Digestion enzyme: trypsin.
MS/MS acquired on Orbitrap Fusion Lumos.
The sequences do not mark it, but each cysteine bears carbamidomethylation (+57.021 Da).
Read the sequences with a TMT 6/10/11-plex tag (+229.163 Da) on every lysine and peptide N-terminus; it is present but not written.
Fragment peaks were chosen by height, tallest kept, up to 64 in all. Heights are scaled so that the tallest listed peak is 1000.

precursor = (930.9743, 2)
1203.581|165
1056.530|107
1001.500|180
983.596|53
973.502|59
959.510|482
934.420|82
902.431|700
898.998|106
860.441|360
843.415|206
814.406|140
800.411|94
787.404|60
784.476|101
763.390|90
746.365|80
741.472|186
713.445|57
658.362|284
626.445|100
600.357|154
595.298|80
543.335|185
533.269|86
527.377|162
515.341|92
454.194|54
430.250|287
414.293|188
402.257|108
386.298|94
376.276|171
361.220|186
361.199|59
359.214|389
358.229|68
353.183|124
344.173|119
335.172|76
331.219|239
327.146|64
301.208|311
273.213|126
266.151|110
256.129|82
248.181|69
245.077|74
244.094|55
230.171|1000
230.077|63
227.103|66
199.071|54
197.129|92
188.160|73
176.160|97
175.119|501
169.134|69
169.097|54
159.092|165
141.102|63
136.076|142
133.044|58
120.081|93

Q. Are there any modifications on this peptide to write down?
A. No modifications to list.

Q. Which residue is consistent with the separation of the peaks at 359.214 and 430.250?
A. Here the gap is 71.036, a match for alanine (A) with its residue mass of 71.037.

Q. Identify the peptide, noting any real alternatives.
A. EALDEDVPPASFWR
P(correct): 99%

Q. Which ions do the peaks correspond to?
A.
ion	m/z
imm F	120.081
internal PA-CO	141.102
imm W	159.092
internal PA	169.097
internal VP-CO	169.134
y1	175.119
internal VP	197.129
cleaved tag	230.171
internal DE	245.077
internal PAS	256.129
internal PPA	266.151
a1	331.219
y2-NH3	344.173
internal PPAS	353.183
b1	359.214
y2	361.199
a2	402.257
b2	430.250
a3	515.341
b3	543.335
y4	595.298
b4	658.362
y6-NH3	746.365
y6	763.390
b5	787.404
y7-NH3	843.415
y7	860.441
b6	902.431
y8	959.510
a7	973.502
b7	1001.500
y9-H2O	1056.530
y10	1203.581
Probably mixed in: AILVDLEPGTM(ox)DSVR/2 at m/z 931.00, with y3 361.220, b2 414.293, b3 527.377, b4 626.445, b5 741.472, b7 983.596